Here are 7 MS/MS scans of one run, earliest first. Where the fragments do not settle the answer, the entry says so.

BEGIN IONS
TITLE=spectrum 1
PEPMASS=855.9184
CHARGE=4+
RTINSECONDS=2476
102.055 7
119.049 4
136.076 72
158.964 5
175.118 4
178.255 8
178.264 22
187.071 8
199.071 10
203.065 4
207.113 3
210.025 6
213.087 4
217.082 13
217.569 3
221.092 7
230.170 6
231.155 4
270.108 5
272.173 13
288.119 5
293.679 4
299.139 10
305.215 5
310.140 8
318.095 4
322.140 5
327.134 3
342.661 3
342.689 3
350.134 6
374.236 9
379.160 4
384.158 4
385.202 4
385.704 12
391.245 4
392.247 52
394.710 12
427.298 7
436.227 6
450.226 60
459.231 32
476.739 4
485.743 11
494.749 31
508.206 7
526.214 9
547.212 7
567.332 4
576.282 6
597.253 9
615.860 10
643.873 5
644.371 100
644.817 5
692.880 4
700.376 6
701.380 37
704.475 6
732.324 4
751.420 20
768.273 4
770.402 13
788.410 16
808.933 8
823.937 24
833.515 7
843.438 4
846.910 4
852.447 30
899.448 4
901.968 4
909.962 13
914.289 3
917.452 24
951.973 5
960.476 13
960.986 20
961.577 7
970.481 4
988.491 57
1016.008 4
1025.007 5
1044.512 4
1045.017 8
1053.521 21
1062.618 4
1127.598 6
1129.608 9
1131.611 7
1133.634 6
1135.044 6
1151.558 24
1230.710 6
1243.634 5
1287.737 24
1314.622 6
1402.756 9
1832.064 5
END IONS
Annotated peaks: [(175.118, "y1 +R"), (272.173, "y2 +P"), (704.475, "y3 +K[+304.2071]"), (833.515, "y4 +E"), (961.577, "y5 +Q"), (1062.618, "y6 +T"), (567.332, "y7++ +A"), (1230.710, "y8 +P"), (615.860, "y8++"), (1287.737, "y9 +G"), (644.371, "y9++"), (1402.756, "y10 +D"), (751.420, "y11++ +V"), (808.933, "y12++ +D"), (852.447, "y13++ +S"), (909.962, "y14++ +D"), (960.476, "y15++ +T"), (1025.007, "y16++ +E"), (1053.521, "y17++ +G"), (1135.044, "y18++ +Y"), (392.247, "b1 +[+304.2071]-S"), (701.380, "b4 +PPD"), (788.410, "b5 +S"), (917.452, "b6 +E"), (988.491, "b7 +A"), (1151.558, "b8 +Y"), (1314.622, "b9 +Y"), (692.880, "y10-H2O++"), (843.438, "y13-H2O++"), (951.973, "y15-NH3++"), (1016.008, "y16-H2O++"), (1044.512, "y17-H2O++"), (1045.017, "y17-NH3++"), (770.402, "b5-H2O"), (899.448, "b6-H2O"), (970.481, "b7-H2O"), (187.071, "internal GE"), (199.071, "internal SE-H2O"), (203.065, "internal DS"), (213.087, "internal PD"), (217.082, "internal SE"), (221.092, "internal YG"), (270.108, "internal DGP"), (288.119, "internal SEA"), (299.139, "internal YY-CO"), (310.140, "internal PPD"), (318.095, "internal DSD"), (327.134, "internal YY"), (350.134, "internal YGE"), (384.158, "internal YYG"), (526.214, "internal PPDSE"), (597.253, "internal PPDSEA"), (102.055, "immonium E"), (136.076, "immonium Y"), (305.215, "cleaved tag"), (960.986, "y15++ iso1")]
Candidates, best first:
1. [+304.2071]-SPPDSEAYYGETDSDVDGPATQEK[+304.2071]PR as its M+1 isotope - 0.99
Organism: Mus musculus

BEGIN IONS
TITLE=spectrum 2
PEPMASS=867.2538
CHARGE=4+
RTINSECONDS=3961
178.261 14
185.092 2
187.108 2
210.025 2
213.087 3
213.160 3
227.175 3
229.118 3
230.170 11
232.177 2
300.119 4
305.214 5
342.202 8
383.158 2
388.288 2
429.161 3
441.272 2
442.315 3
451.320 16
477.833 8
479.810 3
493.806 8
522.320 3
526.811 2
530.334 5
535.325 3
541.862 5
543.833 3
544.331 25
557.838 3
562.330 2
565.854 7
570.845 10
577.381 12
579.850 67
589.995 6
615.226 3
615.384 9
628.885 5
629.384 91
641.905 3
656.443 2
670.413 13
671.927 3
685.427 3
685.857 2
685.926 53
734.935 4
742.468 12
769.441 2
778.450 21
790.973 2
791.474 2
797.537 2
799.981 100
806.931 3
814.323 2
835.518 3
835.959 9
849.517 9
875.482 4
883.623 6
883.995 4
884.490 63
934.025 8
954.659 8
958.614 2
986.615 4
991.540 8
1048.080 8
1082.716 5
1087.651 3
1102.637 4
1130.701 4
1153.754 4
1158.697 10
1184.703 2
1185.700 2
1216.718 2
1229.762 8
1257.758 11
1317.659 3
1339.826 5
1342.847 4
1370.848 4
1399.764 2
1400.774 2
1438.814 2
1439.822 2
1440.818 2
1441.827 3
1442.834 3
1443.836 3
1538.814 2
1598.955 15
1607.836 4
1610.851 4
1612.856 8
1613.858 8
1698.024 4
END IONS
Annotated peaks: [(451.320, "y1 +K[+304.2071]"), (883.623, "y2 +K[+304.2071]"), (442.315, "y2++"), (954.659, "y3 +A"), (477.833, "y3++"), (1082.716, "y4 +Q"), (541.862, "y4++"), (1153.754, "y5 +A"), (577.381, "y5++"), (641.905, "y6++ +E"), (1339.826, "y7 +G"), (670.413, "y7++"), (734.935, "y8++ +E"), (778.450, "y9++ +S"), (835.959, "y10++ +D"), (884.490, "y11++ +P"), (589.995, "y11+++"), (934.025, "y12++ +V"), (991.540, "y13++ +D"), (1048.080, "y14++ +L"), (986.615, "b7"), (493.806, "b7++"), (1087.651, "b8 +T"), (544.331, "b8++"), (1158.697, "b9 +A"), (579.850, "b9++"), (1257.758, "b10 +V"), (629.384, "b10++"), (1370.848, "b11 +L"), (685.926, "b11++"), (742.468, "b12++ +L"), (1598.955, "b13 +D"), (799.981, "b13++"), (1698.024, "b14 +V"), (849.517, "b14++"), (769.441, "y9-H2O++"), (875.482, "y11-H2O++"), (656.443, "b3-NH3"), (535.325, "b8-H2O++"), (570.845, "b9-H2O++"), (790.973, "b13-H2O++"), (791.474, "b13-NH3++"), (958.614, "a7"), (1130.701, "a9"), (1229.762, "a10"), (1342.847, "a11"), (185.092, "internal PD-CO"), (213.087, "internal PD"), (213.160, "internal LV"), (227.175, "internal LL"), (229.118, "internal LD"), (300.119, "internal PDS"), (342.202, "internal LLD"), (429.161, "internal PDSE"), (441.272, "internal VLLD"), (615.226, "internal PDSEGE"), (305.214, "cleaved tag")]
Candidates, best first:
1. [+304.2071]-RLVGQGATAVLLDVPDSEGEAQAK[+304.2071]K[+304.2071] as its M+1 isotope - 0.99
Organism: Mus musculus

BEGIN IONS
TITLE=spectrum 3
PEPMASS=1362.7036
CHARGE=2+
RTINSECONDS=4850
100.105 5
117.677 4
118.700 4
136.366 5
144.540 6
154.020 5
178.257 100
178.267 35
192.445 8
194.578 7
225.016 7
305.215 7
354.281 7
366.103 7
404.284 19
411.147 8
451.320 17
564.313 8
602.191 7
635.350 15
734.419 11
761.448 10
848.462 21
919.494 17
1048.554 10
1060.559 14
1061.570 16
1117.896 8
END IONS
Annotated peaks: [(451.320, "y1 +K[+304.2071]"), (761.448, "y3 +FY"), (1060.559, "y6 +PSD"), (404.284, "b1 +[+304.2071]-V"), (564.313, "b2 +C[+57.0215]"), (635.350, "b3 +A"), (734.419, "b4 +V"), (848.462, "b5 +N"), (919.494, "b6 +A"), (305.215, "cleaved tag"), (1061.570, "y6 iso1")]
Candidates, best first:
1. [+304.2071]-VC[+57.0215]AVNAAGVGPFSEPSDFYK[+304.2071] as its M+1 isotope - 0.90
Organism: Mus musculus

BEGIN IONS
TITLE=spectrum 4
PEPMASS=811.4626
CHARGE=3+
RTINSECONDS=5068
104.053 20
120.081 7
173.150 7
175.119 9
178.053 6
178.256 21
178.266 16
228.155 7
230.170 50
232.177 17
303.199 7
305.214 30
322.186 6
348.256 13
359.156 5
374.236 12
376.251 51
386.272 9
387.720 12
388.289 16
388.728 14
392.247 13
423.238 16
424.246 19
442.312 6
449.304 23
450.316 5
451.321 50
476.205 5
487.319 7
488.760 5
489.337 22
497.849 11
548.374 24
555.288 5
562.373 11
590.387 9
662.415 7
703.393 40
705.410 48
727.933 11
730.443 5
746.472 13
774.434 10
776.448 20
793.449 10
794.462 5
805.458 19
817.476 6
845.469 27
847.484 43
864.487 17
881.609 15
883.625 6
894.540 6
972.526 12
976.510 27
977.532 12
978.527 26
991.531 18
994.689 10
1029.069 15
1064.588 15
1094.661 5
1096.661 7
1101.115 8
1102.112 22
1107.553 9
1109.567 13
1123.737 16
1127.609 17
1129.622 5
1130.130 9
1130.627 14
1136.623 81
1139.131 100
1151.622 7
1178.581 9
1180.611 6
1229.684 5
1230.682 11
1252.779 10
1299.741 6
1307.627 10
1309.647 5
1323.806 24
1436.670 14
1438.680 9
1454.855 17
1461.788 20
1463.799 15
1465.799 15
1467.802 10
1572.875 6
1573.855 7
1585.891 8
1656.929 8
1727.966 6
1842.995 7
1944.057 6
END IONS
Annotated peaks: [(451.321, "y1 +K[+304.2071]"), (883.625, "y2 +K[+304.2071]"), (442.312, "y2++"), (1454.855, "y7"), (727.933, "y7++"), (1585.891, "y8 +M"), (793.449, "y8++"), (1656.929, "y9 +A"), (1727.966, "y10 +A"), (864.487, "y10++"), (1842.995, "y11 +D"), (1944.057, "y12 +T"), (972.526, "y12++"), (1029.069, "y13++ +I"), (376.251, "b1 +[+304.2071]-A"), (489.337, "b2 +I"), (590.387, "b3 +T"), (705.410, "b4 +D"), (776.448, "b5 +A"), (847.484, "b6 +A"), (978.527, "b7 +M"), (1307.627, "b10 +M[+15.9949]AE[-18.0106]"), (1436.670, "b11 +E"), (991.531, "b13++ +LK[+304.2071]"), (1107.553, "b8-H2O"), (1178.581, "b9-H2O"), (348.256, "a1"), (805.458, "prec-H2O+++"), (359.156, "internal TDAA"), (104.053, "immonium M"), (305.214, "cleaved tag")]
Candidates, best first:
1. [+304.2071]-AITDAAMM[+15.9949]AE[-18.0106]ELK[+304.2071]K[+304.2071] - 0.65
2. [+304.2071]-AITDAAMM[+15.9949]AEE[-18.0106]LK[+304.2071]K[+304.2071] - 0.20
Positional isomers that this scan does not fully resolve.

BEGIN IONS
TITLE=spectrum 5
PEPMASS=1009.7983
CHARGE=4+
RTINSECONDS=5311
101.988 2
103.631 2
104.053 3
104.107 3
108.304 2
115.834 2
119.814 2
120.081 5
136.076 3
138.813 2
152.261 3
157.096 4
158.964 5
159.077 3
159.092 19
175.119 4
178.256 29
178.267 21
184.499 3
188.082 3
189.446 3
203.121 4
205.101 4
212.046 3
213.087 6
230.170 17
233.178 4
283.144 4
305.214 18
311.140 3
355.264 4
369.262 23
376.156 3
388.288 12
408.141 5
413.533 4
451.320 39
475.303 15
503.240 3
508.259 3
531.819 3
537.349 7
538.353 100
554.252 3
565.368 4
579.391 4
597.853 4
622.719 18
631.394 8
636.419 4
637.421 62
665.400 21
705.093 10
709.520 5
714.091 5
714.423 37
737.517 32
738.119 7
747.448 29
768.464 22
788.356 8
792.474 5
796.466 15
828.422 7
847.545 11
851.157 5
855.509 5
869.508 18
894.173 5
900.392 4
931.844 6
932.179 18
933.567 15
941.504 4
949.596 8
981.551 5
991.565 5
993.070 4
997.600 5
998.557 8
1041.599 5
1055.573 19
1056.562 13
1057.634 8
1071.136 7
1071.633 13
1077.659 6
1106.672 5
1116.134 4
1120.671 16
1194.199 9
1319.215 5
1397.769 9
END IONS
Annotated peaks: [(451.320, "y1 +K[+304.2071]"), (538.353, "y2 +S"), (637.421, "y3 +V"), (768.464, "y4 +M"), (869.508, "y5 +T"), (998.557, "y6 +E"), (1055.573, "y7 +G"), (737.517, "b1 +[+304.2071]-K[+304.2071]"), (369.262, "b1++"), (949.596, "b3 +PD"), (475.303, "b3++"), (1077.659, "b4 +Q"), (631.394, "b6++ +AI"), (847.545, "b7++ +K[+304.2071]"), (565.368, "b7+++"), (933.567, "b9++ +GD"), (622.719, "b9+++"), (997.600, "b10++ +Q"), (665.400, "b10+++"), (1071.136, "b11++ +F"), (714.423, "b11+++"), (1120.671, "b12++ +V"), (747.448, "b12+++"), (1194.199, "b13++ +F"), (796.466, "b13+++"), (1397.769, "b16++ +YED"), (932.179, "b16+++"), (709.520, "a1"), (213.087, "internal PD"), (283.144, "internal FY-CO"), (311.140, "internal FY"), (408.141, "internal YED"), (104.053, "immonium M"), (120.081, "immonium F"), (136.076, "immonium Y"), (159.092, "immonium W"), (305.214, "cleaved tag"), (1071.633, "b11++ iso1")]
Candidates, best first:
1. [+304.2071]-K[+304.2071]PDQAIK[+304.2071]GDQFVFYEDWGETMVSK[+304.2071] as its M+1 isotope - 0.99
Organism: Mus musculus

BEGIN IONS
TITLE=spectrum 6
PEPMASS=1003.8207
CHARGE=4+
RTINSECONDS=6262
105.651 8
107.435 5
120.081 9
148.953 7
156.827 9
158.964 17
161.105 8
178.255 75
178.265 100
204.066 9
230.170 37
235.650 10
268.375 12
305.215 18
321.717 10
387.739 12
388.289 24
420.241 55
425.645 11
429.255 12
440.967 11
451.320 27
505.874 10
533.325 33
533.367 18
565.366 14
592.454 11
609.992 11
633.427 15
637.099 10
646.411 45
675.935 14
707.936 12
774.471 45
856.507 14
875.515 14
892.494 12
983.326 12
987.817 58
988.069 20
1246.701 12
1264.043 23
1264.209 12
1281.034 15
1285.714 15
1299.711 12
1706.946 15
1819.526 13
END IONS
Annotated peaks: [(451.320, "y1 +K[+304.2071]"), (565.366, "y4++ +K[+304.2071]VM[+15.9949]"), (707.936, "y7++ +AVD"), (420.241, "b1 +[+304.2071]-D"), (533.325, "b2 +L"), (646.411, "b3 +L"), (774.471, "b4 +Q"), (875.515, "b5 +T"), (633.427, "y3-CH4SO"), (533.367, "y4-CH4SO++"), (675.935, "y7-CH4SO++"), (120.081, "immonium F"), (305.215, "cleaved tag")]
Candidates, best first:
1. [+304.2071]-DLLQTELSGFLDVQK[+304.2071]DADAVDK[+304.2071]VM[+15.9949]K[+304.2071] as its M+1 isotope - 0.90
Organism: Mus musculus

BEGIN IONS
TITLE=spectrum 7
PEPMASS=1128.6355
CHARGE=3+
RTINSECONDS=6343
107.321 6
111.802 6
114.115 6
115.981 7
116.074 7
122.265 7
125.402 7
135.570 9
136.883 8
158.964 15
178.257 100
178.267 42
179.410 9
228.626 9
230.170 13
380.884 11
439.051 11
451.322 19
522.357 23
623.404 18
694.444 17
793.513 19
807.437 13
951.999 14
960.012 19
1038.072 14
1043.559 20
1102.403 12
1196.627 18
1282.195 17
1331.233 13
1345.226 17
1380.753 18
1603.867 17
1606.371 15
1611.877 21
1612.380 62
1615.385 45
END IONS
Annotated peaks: [(451.322, "y1 +K[+304.2071]"), (522.357, "y2 +A"), (623.404, "y3 +T"), (694.444, "y4 +A"), (793.513, "y5 +V"), (960.012, "b13++"), (1196.627, "b18++"), (1345.226, "b21++ +VVV"), (1380.753, "b22++ +A"), (1282.195, "y21-NH3++"), (1043.559, "b15-NH3++")]
Candidates, best first:
1. [+304.2071]-RITQETIRQETEEIAASMVVVATAK[+304.2071] as its M+1 isotope - 0.90
Organism: Mus musculus

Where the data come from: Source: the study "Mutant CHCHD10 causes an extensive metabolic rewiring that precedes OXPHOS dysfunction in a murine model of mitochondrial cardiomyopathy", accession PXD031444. Source species: Mus musculus. Sample conditions: material: heart. Peptides were produced with trypsin as the protease. Acquired on Orbitrap Fusion Lumos with HCD.